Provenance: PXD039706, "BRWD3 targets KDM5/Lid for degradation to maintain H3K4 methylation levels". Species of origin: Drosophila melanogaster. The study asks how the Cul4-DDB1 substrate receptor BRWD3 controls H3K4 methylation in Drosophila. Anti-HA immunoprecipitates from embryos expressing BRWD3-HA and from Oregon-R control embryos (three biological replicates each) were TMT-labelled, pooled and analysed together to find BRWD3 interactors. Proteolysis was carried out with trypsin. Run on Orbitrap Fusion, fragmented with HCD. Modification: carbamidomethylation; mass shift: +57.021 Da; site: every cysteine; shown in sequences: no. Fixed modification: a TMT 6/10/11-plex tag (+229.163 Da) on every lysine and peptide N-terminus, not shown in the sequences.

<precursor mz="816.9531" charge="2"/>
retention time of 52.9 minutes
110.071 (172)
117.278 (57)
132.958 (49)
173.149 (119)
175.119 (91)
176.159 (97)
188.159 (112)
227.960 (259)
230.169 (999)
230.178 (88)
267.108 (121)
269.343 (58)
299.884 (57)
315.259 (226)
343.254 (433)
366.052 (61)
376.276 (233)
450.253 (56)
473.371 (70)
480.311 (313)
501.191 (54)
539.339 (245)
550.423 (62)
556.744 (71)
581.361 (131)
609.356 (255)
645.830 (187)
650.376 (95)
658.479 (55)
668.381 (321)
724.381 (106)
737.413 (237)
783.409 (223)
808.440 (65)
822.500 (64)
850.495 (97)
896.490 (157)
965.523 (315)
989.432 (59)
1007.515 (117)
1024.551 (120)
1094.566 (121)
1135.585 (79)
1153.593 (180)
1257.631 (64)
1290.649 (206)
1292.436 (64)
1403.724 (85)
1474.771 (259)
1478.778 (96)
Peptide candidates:
1. LHEQLDEYK 0.99
Modifications: only the fixed ones; Monoisotopic mass: 1631.8925 Da; Precursor error: -0.5 ppm; Matched intensity: 73%; Backbone bonds with an ion: 8 of 8; Protein: LD07988p (Dmel\CG8578, Q9VXN3); Residues: 266-274; Taxon: Drosophila melanogaster; Neutral mass: 1631.892 Da
Fragment ions:
- 376.276: y1
- 539.339: y2
- 668.381: y3
- 783.409: y4
- 896.490: y5
- 1024.551: y6
- 1153.593: y7
- 1290.649: y8
- 645.830: y8(2+)
- 343.254: b1
- 480.311: b2
- 609.356: b3
- 737.413: b4
- 850.495: b5
- 965.523: b6
- 1094.566: b7
- 1257.631: b8
- 650.376: y3-18
- 1007.515: y6-17
- 1135.585: y7-18
- 315.259: a1
- 581.361: a3
- 822.500: a5
- 808.440: precursor-17(2+)
- 267.108: int(HE)
- 110.071: imm. H
- 230.169: cleaved tag